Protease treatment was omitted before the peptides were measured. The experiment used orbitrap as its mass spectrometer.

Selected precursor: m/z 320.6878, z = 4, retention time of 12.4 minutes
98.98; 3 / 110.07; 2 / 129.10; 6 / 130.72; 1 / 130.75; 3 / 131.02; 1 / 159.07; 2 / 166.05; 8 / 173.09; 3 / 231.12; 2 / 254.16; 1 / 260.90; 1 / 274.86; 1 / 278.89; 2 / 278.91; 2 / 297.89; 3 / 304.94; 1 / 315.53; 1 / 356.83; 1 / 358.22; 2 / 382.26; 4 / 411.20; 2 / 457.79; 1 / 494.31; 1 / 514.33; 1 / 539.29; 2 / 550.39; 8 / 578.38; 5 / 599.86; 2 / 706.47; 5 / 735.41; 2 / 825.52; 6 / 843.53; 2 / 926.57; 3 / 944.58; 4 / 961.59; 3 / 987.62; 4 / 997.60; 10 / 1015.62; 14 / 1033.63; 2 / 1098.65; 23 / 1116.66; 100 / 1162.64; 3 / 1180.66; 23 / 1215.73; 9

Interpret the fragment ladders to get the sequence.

Precursor (4+) at m/z 320.6878: neutral mass 1278.722 Da.

b series, read from the N-terminus, starting from a proton (1.007):
b2 254.16: +253.15 = a gap (could be P + R, in either order)
b3 382.26: +128.10 = K
b5 578.38: +196.12 = a gap (could be P + V, in either order)
b6 706.47: +128.09 = K
b7 843.53: +137.06 = H
b8 944.58: +101.05 = T
b9 1015.62: +71.04 = A
b10 1162.64: +147.02 = M(+15.99)
From the last b ion to the whole peptide (MH+ - H2O): 99.08 = V

Sequence with mass gaps: {253.15}K{196.12}KHTAM[+15.9949]V.

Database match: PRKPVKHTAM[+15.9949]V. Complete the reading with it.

253.15: PR, 253.154 by calculation
196.12: PV, 196.121 by calculation
Calculated mass 1278.723 Da; observed 1278.722 Da.

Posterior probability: 0.99
Labelled peaks: b10-CH4SO 1098.65 | b9 1015.62 | b9-H2O 997.60 | a5 550.39 | b7-H2O 825.52 | b6 706.47 | b5 578.38 | a9 987.62 | b8 944.58 | b3 382.26 | b8-H2O 926.57 | b10 1162.64 | imm H 110.07 | b7 843.53 | b2 254.16 | b8+++ 315.53